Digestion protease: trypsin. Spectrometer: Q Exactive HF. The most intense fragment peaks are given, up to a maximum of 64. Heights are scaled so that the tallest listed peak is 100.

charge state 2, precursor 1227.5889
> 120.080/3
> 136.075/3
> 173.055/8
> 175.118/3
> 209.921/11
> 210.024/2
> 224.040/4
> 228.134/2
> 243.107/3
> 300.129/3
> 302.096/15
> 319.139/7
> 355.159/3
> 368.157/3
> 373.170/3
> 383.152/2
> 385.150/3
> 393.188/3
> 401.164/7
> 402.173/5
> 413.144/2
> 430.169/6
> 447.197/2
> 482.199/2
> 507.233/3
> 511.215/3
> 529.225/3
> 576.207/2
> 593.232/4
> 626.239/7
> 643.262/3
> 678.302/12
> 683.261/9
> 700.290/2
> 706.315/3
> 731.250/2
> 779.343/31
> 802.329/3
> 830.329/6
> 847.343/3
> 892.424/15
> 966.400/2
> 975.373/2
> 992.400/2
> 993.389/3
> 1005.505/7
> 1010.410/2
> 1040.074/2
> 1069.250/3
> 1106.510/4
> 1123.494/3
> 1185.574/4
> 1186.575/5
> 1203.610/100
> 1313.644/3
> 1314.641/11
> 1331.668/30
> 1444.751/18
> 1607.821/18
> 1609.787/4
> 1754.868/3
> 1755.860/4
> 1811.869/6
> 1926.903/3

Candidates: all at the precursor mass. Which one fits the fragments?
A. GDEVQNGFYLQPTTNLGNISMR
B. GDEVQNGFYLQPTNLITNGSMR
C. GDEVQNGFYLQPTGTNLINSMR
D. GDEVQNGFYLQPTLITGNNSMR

Answer: D (GDEVQNGFYLQPTLITGNNSMR). b and y ions that find a matching peak: 17 for A, 17 for B, 18 for C and 21 for D.

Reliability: 0.99
Assigned peaks: 1203.610 is y11+, 779.343 is y7+, 1331.668 is y12+, 1444.751 is y13+, 1607.821 is y14+, 302.096 is b3+, 892.424 is y8+, 678.302 is y6+, 1314.641 is y12-NH3+, 683.261 is b7-NH3+, 173.055 is b2+, 401.164 is b4+, 1005.505 is y9+, 626.239 is b6-NH3+, 319.139 is internal NGF, 830.329 is b8-NH3+, 1811.869 is y16+, 1186.575 is y11-NH3+, 1755.860 is y15+ 13C, 136.075 is imm(Y), 175.118 is y1+, 529.225 is b5+, 507.233 is y4+, 393.188 is y3+, 1754.868 is y15+, 120.080 is imm(F), 511.215 is b5-H2O+, 993.389 is b9-NH3+, 643.262 is b6+, 300.129 is internal QNG, 847.343 is b8+, 368.157 is internal GFY, 1313.644 is y12-H2O+, 1123.494 is b10+, 373.170 is a4+, 243.107 is internal QN, 228.134 is internal VQ, 482.199 is internal NGFY, 383.152 is b4-H2O+, 447.197 is internal QNGF, 992.400 is b9-H2O+, 700.290 is b7+, 1010.410 is b9+